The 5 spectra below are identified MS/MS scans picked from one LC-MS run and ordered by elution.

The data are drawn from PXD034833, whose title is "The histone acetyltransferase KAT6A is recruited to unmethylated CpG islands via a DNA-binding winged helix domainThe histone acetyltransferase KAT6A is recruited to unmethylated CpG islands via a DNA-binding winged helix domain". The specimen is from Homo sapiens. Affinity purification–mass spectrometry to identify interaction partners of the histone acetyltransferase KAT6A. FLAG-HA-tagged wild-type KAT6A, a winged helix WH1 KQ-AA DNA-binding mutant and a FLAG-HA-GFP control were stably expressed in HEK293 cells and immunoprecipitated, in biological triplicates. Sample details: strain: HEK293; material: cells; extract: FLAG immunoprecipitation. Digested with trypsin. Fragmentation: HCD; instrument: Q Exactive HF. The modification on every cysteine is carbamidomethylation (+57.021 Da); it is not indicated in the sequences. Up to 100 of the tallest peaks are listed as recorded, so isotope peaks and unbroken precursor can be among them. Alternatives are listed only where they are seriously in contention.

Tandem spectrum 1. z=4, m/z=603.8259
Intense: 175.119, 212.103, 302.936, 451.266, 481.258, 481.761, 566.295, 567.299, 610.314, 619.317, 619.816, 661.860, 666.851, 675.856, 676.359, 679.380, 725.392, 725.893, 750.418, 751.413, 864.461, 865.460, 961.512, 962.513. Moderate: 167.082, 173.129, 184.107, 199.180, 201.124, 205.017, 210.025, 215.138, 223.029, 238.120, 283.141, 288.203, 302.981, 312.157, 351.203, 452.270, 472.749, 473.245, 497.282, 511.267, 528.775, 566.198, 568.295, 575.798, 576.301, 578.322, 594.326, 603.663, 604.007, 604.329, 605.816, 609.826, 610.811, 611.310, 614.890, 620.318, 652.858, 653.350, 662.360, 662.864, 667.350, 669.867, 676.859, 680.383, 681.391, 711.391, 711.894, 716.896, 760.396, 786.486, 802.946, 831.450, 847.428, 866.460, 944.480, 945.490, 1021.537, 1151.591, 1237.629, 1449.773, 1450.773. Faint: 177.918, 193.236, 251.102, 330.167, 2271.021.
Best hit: YSKRFPELESLVPNALDYIR at M+2, very high
Calculated mass: 2409.2692 Da
Neutral mass: 2411.274 Da (M+2 peak)
Peak assignments:
173.13: internal SL-CO
175.12: y1
184.11: internal PN-CO
201.12: internal SL
212.10: internal PN
251.10: b2
283.14: internal PNA
288.20: y2
312.16: internal LES-H2O
330.17: internal LES
351.20: a3
451.27: y3
452.27: y3 M+1
472.75: y8-NH3++
481.26: y8++
481.76: y8++ M+1
566.30: y4
567.30: y4 M+1
575.80: b9++
576.30: b9++ M+1
578.32: y10-H2O++
610.31: b10-H2O++
610.81: b10-H2O++ M+1
611.31: b10-H2O++ M+2
619.32: b10++
619.82: b10++ M+1
620.32: b10++ M+2
666.85: b11-H2O++
667.35: b11-H2O++ M+1
675.86: b11++
676.36: b11++ M+1
676.86: b11++ M+2
679.38: y5
680.38: y5 M+1
681.39: y5 M+2
725.39: b12++
725.89: b12++ M+1
750.42: y6
847.43: y7-NH3
864.46: y7
865.46: y7 M+1
866.46: y7 M+2
944.48: y8-NH3
945.49: y8-NH3 M+1
961.51: y8
962.51: y8 M+1
1021.54: b8
1237.63: b10
1449.77: b12
1450.77: b12 M+1

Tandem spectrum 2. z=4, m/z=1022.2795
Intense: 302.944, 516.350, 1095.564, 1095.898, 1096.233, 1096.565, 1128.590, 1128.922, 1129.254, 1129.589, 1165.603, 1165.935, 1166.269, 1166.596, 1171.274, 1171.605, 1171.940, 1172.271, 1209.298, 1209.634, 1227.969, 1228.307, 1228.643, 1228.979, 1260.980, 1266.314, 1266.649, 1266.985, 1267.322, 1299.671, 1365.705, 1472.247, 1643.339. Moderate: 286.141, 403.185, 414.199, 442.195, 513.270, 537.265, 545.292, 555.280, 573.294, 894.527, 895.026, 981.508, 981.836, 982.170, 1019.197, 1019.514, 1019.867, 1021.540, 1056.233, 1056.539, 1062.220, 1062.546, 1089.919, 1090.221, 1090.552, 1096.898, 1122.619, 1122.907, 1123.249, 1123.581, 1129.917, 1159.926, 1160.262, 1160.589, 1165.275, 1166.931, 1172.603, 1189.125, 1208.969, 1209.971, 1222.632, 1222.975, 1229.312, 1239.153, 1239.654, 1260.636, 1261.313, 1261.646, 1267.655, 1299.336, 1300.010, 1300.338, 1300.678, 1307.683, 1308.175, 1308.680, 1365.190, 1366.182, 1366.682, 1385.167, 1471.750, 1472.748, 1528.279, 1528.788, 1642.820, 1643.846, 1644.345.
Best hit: STVDGLQVTQLNVDHTTENEDELFRLSQLGLDAGKIK at M+2, very high
Calculated mass: 4083.0760 Da
Neutral mass: 4085.089 Da (M+2 peak)
Peak assignments:
286.14: internal DGL
403.19: b4
414.20: internal DGLQ
442.20: b5-H2O
516.35: y5
545.29: a6
555.28: b6-H2O
573.29: b6
894.53: y16++
895.03: y16++ M+1
981.51: y26+++
981.84: y26+++ M+1
982.17: y26+++ M+2
1019.20: y27+++
1095.56: y29+++
1095.90: y29+++ M+1
1096.23: y29+++ M+2
1096.57: y29+++ M+3
1128.59: y30+++
1128.92: y30+++ M+1
1129.25: y30+++ M+2
1129.59: y30+++ M+3
1171.27: y31+++
1171.61: y31+++ M+1
1171.94: y31+++ M+2
1172.27: y31+++ M+3
1208.97: y32+++
1209.30: y32+++ M+1
1209.63: y32+++ M+2
1209.97: y32+++ M+3
1227.97: y33+++
1228.31: y33+++ M+1
1228.64: y33+++ M+2
1228.98: y33+++ M+3
1239.15: y22++
1239.65: y22++ M+1
1266.31: y34+++
1266.65: y34+++ M+1
1266.99: y34+++ M+2
1267.32: y34+++ M+3
1299.34: y35+++
1299.67: y35+++ M+1
1300.01: y35+++ M+2
1300.34: y35+++ M+3
1307.68: y23++
1308.18: y23++ M+1
1308.68: y23++ M+2
1365.19: y24++
1471.75: y26++
1472.25: y26++ M+1
1472.75: y26++ M+2
1528.28: y27++
1528.79: y27++ M+1
1642.82: y29++

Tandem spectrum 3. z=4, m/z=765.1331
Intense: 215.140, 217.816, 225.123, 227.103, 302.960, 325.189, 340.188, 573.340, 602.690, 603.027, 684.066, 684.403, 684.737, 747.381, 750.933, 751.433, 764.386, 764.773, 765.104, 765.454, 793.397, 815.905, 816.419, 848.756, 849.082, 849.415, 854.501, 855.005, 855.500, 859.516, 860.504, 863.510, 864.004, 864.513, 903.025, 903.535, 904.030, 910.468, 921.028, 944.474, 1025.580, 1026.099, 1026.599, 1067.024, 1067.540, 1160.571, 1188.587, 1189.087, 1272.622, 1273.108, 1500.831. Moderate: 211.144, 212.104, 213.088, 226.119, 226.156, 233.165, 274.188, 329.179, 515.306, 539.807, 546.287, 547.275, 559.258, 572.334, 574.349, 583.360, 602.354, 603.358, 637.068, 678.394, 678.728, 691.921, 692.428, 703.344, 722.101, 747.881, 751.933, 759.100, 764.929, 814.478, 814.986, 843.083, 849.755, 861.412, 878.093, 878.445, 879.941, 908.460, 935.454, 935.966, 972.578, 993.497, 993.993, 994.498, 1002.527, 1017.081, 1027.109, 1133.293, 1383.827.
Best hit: TLNPSPAGWFVQQHPELELMSSFRER at M+1, high
Calculated mass: 3055.4974 Da
Neutral mass: 3056.503 Da (M+1 peak)
Peak assignments:
215.14: b2
329.18: b3
747.38: y12++
747.88: y12++ M+1
815.91: y13++
816.42: y20+++
848.76: y21+++
879.94: y14++
935.45: y15-NH3++
993.50: y16++
993.99: y16++ M+1
994.50: y16++ M+2
1067.02: y17++
1188.59: y19++
1189.09: y19++ M+1
1272.62: y21++

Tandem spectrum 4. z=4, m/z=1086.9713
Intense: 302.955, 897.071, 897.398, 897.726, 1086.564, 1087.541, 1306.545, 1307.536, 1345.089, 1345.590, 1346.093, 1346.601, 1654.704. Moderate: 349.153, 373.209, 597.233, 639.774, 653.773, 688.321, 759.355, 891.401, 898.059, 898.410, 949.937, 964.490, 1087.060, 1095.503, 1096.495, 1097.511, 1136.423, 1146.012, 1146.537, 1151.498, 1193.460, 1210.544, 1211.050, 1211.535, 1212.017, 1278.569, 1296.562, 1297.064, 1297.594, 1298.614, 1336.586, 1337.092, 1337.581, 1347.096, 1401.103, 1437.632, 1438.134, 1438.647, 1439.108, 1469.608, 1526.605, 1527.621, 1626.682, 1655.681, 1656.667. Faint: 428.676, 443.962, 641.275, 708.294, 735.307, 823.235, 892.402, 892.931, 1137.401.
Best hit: MNEEMRESEGLYGQPGDETYQDIFRDFSQMASNNPEK at M+2, high
Calculated mass: 4341.8525 Da
Neutral mass: 4343.856 Da (M+2 peak)
Peak assignments:
349.15: internal YGQ
373.21: y3
597.23: b10++
653.77: b11++
688.32: y6
735.31: b12++
759.36: y7
897.07: y23+++
897.40: y23+++ M+1
897.73: y23+++ M+2
898.06: y23+++ M+3
949.94: y16++
1095.50: y18++
1136.42: b9
1146.01: y19++
1193.46: b10
1210.54: y20++
1211.05: y20++ M+1
1296.56: y22++
1297.06: y22++ M+1
1306.55: b11
1336.59: y23-NH3++
1337.09: y23-NH3++ M+1
1345.09: y23++
1345.59: y23++ M+1
1346.09: y23++ M+2
1346.60: y23++ M+3
1437.63: y25++
1438.13: y25++ M+1
1438.65: y25++ M+2
1469.61: b12
1526.61: b13
1527.62: b13 M+1
1626.68: a14
1654.70: b14

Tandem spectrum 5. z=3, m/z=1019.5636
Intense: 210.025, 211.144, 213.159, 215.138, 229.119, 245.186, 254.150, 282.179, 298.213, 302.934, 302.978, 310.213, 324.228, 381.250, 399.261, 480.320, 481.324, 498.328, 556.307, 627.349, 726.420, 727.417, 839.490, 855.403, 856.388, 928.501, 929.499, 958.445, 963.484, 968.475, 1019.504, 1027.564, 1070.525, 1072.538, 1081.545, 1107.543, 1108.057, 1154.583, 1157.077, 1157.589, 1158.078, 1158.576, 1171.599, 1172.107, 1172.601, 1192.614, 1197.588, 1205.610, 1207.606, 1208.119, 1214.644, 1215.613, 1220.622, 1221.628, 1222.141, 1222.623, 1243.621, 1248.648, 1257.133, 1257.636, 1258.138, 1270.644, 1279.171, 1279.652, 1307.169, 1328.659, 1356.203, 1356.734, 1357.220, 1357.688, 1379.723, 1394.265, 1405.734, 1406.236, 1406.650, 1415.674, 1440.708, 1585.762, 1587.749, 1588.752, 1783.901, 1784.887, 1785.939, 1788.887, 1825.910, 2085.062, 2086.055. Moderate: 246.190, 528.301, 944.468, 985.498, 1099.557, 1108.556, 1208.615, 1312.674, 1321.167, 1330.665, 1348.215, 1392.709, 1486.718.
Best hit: VVVTVEQTEEELERAASTIKEVAQAVLL at M+2, high
Calculated mass: 3053.6496 Da
Neutral mass: 3055.669 Da (M+2 peak)
Peak assignments:
245.19: y2
246.19: y2 M+1
298.21: b3
381.25: b4-H2O
399.26: b4
480.32: b5-H2O
481.32: b5-H2O M+1
498.33: b5
968.48: b9-NH3
1171.60: b21++
1172.11: b21++ M+1
1172.60: b21++ M+2
1214.64: y22++
1215.61: a11
1243.62: b11
1270.64: y23-NH3++
1279.17: y23++
1356.20: b25++
1405.73: b26++
1406.24: b26++ M+1
1783.90: b16
2085.06: b19
2086.06: b19 M+1